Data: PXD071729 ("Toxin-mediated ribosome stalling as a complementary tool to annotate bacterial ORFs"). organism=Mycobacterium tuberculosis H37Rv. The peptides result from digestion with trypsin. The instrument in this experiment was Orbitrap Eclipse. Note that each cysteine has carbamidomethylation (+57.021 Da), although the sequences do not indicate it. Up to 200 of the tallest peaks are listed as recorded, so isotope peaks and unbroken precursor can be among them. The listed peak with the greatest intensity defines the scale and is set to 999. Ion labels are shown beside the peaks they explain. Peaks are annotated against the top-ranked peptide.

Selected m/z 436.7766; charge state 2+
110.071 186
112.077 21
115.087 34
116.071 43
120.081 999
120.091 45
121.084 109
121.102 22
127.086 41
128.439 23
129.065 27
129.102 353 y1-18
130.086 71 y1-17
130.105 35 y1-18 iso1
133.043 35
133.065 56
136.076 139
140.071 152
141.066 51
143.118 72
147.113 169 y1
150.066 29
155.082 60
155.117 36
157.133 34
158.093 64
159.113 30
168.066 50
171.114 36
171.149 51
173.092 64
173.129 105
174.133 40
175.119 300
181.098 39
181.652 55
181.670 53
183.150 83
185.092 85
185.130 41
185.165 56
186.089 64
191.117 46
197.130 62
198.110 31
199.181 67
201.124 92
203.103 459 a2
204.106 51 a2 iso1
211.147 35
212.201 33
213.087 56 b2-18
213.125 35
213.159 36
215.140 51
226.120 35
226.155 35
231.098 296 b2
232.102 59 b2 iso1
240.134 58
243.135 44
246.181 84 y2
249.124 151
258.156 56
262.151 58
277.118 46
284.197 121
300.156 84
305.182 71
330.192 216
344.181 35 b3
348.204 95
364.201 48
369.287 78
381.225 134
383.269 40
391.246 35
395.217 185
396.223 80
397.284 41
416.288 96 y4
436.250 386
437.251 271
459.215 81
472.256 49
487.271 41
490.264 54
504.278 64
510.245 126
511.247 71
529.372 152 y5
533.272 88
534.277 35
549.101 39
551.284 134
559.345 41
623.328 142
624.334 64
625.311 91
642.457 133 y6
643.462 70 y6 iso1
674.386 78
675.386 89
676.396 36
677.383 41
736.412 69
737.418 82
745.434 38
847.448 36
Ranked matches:
1) TEILGLVK, 0.99
Modifications: none | Elemental formula: C40H73N9O12 | Precursor error: +0.9 ppm | Matched intensity: 21% | Cleavages seen: 5 of 7 | Species: Mycobacterium tuberculosis | Observed mass: 871.539 Da | Residues whose order the peaks leave open: T1-E2, G5-L6
Looks chimeric with: TVANFVGLAQGTK (3+), giving 201.124 b2, 305.182 y3, 504.278 y5, 533.272 b5, 674.386 y7